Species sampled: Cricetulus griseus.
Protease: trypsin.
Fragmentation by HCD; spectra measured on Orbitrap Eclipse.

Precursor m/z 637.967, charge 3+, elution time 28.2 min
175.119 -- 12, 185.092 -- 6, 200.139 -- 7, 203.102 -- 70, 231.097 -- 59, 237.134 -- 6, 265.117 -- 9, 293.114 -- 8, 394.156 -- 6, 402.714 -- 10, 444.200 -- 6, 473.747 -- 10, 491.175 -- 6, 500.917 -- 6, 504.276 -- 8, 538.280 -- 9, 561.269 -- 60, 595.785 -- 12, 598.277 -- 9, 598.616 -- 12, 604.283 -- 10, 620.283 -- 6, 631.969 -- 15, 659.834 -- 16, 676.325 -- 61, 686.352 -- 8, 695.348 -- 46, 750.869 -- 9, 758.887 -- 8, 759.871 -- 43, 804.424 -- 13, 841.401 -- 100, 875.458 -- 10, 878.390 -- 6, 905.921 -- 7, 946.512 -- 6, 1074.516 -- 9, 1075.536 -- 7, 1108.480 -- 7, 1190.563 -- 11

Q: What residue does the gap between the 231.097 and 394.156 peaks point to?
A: Observed 163.059, residue mass 163.063, matched to tyrosine (Y).

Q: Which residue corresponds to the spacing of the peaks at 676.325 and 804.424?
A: Spacing 128.099 -> lysine (K), residue mass 128.095.

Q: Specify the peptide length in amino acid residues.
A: Number of residues: 17.

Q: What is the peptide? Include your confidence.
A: TEYEAKDEAAKGDEVTR - 99%

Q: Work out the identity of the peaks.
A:
  841.401 y15++
  203.102 a2+
  676.325 y6+
  561.269 y15+++
  231.097 b2+
  695.348 y13++
  759.871 y14++
  659.834 y12++
  631.969 p-H2O+++
  804.424 y7+
  175.119 y1+
  595.785 y11++
  1190.563 y11+
  402.714 y7++
  875.458 y8+
  473.747 y9++
  604.283 y16+++
  265.117 internal EY-CO
  750.869 y14-H2O++
  293.114 internal EY
  686.352 y13-H2O++
  504.276 y4+
  905.921 y16++
  1075.536 y10+
  200.139 internal AK
  1108.480 b10+
  394.156 b3+